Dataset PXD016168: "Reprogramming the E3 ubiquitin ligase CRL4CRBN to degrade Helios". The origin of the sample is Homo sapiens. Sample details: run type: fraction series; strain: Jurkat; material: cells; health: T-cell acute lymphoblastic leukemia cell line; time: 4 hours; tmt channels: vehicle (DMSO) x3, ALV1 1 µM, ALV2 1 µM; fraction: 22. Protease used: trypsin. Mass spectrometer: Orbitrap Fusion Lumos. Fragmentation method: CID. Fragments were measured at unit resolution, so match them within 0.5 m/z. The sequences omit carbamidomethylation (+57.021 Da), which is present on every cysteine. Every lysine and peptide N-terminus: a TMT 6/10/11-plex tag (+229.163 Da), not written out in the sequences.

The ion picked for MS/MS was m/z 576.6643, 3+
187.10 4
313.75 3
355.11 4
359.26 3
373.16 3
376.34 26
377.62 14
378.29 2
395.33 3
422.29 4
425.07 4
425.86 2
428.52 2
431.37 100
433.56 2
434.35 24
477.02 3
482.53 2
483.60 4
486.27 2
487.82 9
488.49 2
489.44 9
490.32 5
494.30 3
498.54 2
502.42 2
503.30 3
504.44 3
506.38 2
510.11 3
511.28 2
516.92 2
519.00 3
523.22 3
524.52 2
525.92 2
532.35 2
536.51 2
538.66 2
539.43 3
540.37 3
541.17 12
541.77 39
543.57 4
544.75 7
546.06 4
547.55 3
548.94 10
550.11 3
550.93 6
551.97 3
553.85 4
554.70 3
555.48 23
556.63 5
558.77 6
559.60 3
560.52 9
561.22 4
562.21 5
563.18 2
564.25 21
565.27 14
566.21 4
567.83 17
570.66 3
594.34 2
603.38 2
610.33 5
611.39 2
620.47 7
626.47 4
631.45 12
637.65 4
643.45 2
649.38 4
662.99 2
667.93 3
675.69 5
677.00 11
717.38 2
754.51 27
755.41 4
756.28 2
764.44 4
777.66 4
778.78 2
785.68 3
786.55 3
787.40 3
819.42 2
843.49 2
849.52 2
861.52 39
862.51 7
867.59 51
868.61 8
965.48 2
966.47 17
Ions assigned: y1 (376.34), y2 (489.44), y3 (649.38), y4 (764.44), y5 (861.52), y5++ (431.37), y6++ (487.82), b4 (626.47), b5 (754.51), b5++ (377.62), b6 (867.59), b6++ (434.35), b10++ (677.00), y3-H2O (631.45), b5 M+1 (755.41), y5 M+1 (862.51), b6 M+1 (868.61)
Ranked matches:
- LGPEQLPDCLK | 0.99
Modified residues: only the fixed ones
Calculated mass: 1726.9693 Da
Precursor error: +1.0 ppm
Intensity explained: 48%
Measured neutral mass: 1726.971 Da
Cleavage: one end was not made by the enzyme